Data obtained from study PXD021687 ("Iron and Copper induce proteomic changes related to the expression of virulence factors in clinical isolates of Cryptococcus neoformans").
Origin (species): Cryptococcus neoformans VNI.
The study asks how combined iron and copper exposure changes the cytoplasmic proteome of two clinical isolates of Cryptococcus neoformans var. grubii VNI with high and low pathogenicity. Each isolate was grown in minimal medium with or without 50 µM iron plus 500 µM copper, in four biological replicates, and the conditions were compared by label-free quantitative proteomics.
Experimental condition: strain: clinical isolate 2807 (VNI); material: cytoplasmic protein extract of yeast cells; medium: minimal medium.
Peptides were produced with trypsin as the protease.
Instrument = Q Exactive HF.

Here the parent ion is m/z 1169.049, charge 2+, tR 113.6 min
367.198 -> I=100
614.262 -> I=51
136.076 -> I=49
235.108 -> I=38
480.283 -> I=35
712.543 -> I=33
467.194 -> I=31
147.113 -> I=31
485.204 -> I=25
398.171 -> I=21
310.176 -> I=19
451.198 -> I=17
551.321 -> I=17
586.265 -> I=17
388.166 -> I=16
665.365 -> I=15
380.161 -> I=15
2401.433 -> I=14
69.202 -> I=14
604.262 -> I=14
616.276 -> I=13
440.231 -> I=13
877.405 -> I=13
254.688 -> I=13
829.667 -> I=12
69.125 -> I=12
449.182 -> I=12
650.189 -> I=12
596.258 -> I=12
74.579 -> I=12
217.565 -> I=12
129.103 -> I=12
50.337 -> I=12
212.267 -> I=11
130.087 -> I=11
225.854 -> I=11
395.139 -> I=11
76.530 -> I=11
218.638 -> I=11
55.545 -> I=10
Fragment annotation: [(129.10, "y1-H2O"), (130.09, "y1-NH3"), (136.08, "Y immonium"), (147.11, "y1"), (235.11, "b2"), (310.18, "y2"), (367.20, "y3"), (380.16, "b3-H2O"), (388.17, "int. C(+57.02)GGL"), (395.14, "int. SFC(+57.02)"), (398.17, "b3"), (467.19, "b4-H2O"), (480.28, "y4"), (485.20, "b4"), (551.32, "y5"), (614.26, "b5-H2O"), (665.37, "y6")]
Top hit: SFYSFC(+57.02)GGLVEPAAADNALGYK - 90%
Mods: carbamidomethylation on C6 | Molecular formula: C106H153N25O33S | Matched intensity: 62% | Bonds covered: 9 of 21 | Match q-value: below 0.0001 | Protein match: Spermidine synthase (CNAG_03476, J9VTF4) | Precursor neutral mass: 2336.083 Da | Order not fixed by the main ion series: S1-F2, F5-D16